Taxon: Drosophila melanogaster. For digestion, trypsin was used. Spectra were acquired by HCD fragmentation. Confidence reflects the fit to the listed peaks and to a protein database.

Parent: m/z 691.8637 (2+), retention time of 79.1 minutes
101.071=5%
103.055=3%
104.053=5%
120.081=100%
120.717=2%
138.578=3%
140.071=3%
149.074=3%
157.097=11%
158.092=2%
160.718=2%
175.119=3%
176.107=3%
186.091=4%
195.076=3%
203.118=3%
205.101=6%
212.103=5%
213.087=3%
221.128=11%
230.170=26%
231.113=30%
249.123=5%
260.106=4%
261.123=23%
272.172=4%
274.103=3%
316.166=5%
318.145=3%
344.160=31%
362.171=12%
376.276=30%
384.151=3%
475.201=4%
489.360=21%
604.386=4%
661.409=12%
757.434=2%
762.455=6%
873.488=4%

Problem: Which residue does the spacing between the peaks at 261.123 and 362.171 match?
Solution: The two peaks differ by 101.048; this matches threonine (T), residue mass 101.048.

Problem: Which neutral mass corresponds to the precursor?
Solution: 1381.713 Da, which is the difference m/z − 1.00728 multiplied by 2.

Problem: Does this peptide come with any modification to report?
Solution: Yes, list acetylation on the N-terminus and a TMT 6/10/11-plex tag on K10.

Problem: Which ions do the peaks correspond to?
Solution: 101.071 (imm(Q)), 104.053 (imm(M)), 120.081 (imm(F)), 221.128 (FT-CO internal), 230.170 (cleaved tag), 231.113 (FT-H2O internal), 249.123 (FT internal), 260.106 (MQ internal), 261.123 (b2), 274.103 (TGD internal), 344.160 (b3-H2O), 362.171 (b3), 376.276 (y1), 475.201 (b4-H2O), 489.360 (y2), 604.386 (y3), 661.409 (y4), 762.455 (y5), 873.488 (y6-NH3)

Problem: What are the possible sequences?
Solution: [Acetyl]-AFTMQTGDLK[TMT6plex]
Reliability: almost certain
Other contenders: none